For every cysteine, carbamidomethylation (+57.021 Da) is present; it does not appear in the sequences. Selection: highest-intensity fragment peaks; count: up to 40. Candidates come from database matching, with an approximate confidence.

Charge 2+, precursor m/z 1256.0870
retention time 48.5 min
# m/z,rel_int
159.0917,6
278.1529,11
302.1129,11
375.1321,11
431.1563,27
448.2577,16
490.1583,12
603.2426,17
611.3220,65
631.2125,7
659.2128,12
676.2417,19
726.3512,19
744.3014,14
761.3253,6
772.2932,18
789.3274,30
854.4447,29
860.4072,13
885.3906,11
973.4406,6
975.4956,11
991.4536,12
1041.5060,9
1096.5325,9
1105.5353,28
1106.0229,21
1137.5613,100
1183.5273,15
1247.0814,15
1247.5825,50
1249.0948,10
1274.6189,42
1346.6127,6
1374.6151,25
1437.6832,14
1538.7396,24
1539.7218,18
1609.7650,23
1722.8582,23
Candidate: WDEMNILATYHPADKDYGLMK
Probability correct: 99%
Competing matches: none in contention
Mods: none
Precursor error: -0.6 ppm
Explained intensity: 83%
Cleavages seen: 15 of 20
Species: Homo sapiens
Residues whose order the peaks leave open: W1-D2, P12-D14, G18-L19, M20-K21
Assignments: 278.1529 y2, 448.2577 y4, 611.3220 y5, 726.3512 y6, 854.4447 y7, 1137.5613 y10, 1274.6189 y11, 1437.6832 y12, 1538.7396 y13, 1609.7650 y14, 1722.8582 y15, 975.4956 y17^2+, 1105.5353 y19^2+, 302.1129 b2, 431.1563 b3, 676.2417 b5, 789.3274 b6, 973.4406 b8, 1374.6151 b11, 1096.5325 y19-18^2+, 659.2128 b5-17, 772.2932 b6-17, 885.3906 b7-17, 761.3253 a6, 1346.6127 a11, 1247.0814 parent-18^2+, 1247.5825 parent-17^2+, 375.1321 internal EMN, 490.1583 internal DEMN, 159.0917 immonium W

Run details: Origin (species): Homo sapiens. The sample was digested using trypsin. Note that fragmentation was by HCD.